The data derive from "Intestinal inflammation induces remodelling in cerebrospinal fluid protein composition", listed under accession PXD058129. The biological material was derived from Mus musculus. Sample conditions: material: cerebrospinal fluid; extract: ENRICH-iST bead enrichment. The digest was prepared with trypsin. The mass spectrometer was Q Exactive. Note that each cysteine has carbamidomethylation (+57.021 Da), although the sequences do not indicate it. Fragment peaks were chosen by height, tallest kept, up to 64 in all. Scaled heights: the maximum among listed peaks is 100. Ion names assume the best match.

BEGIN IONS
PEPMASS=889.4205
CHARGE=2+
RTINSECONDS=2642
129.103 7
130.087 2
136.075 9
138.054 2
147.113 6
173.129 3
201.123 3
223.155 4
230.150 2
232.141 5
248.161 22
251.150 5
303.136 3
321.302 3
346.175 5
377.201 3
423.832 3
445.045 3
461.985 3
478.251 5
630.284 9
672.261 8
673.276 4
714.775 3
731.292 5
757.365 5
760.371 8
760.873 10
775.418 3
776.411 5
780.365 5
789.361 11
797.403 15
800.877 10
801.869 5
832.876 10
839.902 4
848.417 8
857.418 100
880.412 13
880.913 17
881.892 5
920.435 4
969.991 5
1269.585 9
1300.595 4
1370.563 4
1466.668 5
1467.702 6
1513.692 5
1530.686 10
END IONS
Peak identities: y1 +K at 147.113, y2 +T at 248.161, y3 +E at 377.201, y4 +T at 478.251, y7 +PSL at 775.418, y14++ at 789.361, y15++ +S at 832.876, b2 +IS at 201.123, b6 at 672.261, b12 at 1300.595, b14 +TE at 1530.686, y1-H2O at 129.103, y1-NH3 at 130.087, y2-H2O at 230.150, y14-CH4SO++ at 757.365, y15-CH4SO++ at 800.877, b3-H2O at 346.175, b14-CH4SO at 1466.668, a2 at 173.129, precursor-CH4SO++ at 857.418, precursor-H2O++ at 880.412, precursor-NH3++ at 880.913, immonium Y at 136.075
Shortlist:
1. ISYGNDALM[Oxidation]PSLTETK with a sodium ion in place of a proton (+21.982 Da) (unlocalised), probability 90%
Protein match: Amyloid-beta precursor protein (App, P12023)
Measured neutral mass: 1776.826 Da